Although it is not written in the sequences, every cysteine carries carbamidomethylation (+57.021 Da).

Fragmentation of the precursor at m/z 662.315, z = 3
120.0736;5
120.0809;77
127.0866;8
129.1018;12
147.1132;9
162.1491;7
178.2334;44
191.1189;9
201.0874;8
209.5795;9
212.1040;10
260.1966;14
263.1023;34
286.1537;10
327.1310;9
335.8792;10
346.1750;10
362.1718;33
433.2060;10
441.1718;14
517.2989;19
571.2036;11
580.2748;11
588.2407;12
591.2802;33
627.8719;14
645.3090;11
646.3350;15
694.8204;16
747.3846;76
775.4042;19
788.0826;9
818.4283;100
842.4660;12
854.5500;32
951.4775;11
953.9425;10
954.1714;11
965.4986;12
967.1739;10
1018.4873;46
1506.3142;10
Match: FDVAFPDNNFATEEQLK, confident
Modifications: none
Molecular formula: C90H129N21O30
Calculated mass: 1983.9214 Da
Share of listed intensity explained: 56%
Backbone bonds with an ion: 11 of 16
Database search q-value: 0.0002
Protein: DnaJ homolog subfamily A member 2-like (LOC113501015, A0A7E5WAV9)
Species: Trichoplusia ni
Stretches of unproven order: F1-D2, P6-N9, E14-Q15
What each peak is:
120.0736;5 none
120.0809;77 imm(F)
127.0866;8 none
129.1018;12 y1-H2O
147.1132;9 y1
162.1491;7 none
178.2334;44 none
191.1189;9 none
201.0874;8 none
209.5795;9 none
212.1040;10 none
260.1966;14 y2
263.1023;34 b2
286.1537;10 none
327.1310;9 int(PDN)
335.8792;10 none
346.1750;10 none
362.1718;33 b3
433.2060;10 b4
441.1718;14 int(PDNN)
517.2989;19 y4
571.2036;11 none
580.2748;11 b5
588.2407;12 int(PDNNF)
591.2802;33 none
627.8719;14 none
645.3090;11 none
646.3350;15 y5
694.8204;16 y12-NH3++
747.3846;76 y6
775.4042;19 none
788.0826;9 none
818.4283;100 y7
842.4660;12 none
854.5500;32 none
951.4775;11 none
953.9425;10 none
954.1714;11 none
965.4986;12 y8
967.1739;10 none
1018.4873;46 none
1506.3142;10 none

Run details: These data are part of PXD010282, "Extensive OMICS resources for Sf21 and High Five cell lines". Organisms in this study: Spodoptera frugiperda and Trichoplusia ni. Sample conditions: strain: High Five; material: cells; extract: tryptic peptides, high pH reversed-phase prefractionated; method: MaxQuant Andromeda peak list, HCD FTMS. Proteins were proteolysed with trypsin. Note that fragments of known charge are reported as if singly charged.